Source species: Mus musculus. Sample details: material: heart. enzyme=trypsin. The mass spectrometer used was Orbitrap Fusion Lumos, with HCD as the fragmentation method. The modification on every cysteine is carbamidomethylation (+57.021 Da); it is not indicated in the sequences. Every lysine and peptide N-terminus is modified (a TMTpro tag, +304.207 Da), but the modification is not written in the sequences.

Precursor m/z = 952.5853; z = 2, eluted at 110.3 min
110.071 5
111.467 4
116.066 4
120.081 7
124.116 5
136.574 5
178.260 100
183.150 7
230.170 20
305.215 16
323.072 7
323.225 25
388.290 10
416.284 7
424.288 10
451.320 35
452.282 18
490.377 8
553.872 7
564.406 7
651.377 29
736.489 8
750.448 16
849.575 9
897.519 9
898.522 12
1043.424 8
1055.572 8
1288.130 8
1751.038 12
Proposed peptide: FAQVFGTLATLK
Posterior probability: 99%
Modifications: only the fixed ones | Molecular formula: C78[13C]14H148N16[15N]4O22 | Calculated monoisotopic mass: 1903.1428 Da | Intensity explained: 40% | Cleavages seen: 8 of 11 | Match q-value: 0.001 | Protein: Transmembrane protein 186 (Tmem186, Q9CR76) | Residues: 202-213 | Organism: Mus musculus | Neutral mass: 1903.156 Da
Fragment assignments: immonium F = 120.081 | whole tag = 305.215 | a1 = 424.288 | y1 = 451.320 | b1 = 452.282 | y2 = 564.406 | b3 = 651.377 | y4 = 736.489 | b4 = 750.448 | y5 = 849.575 | b5 = 897.519 | b7 = 1055.572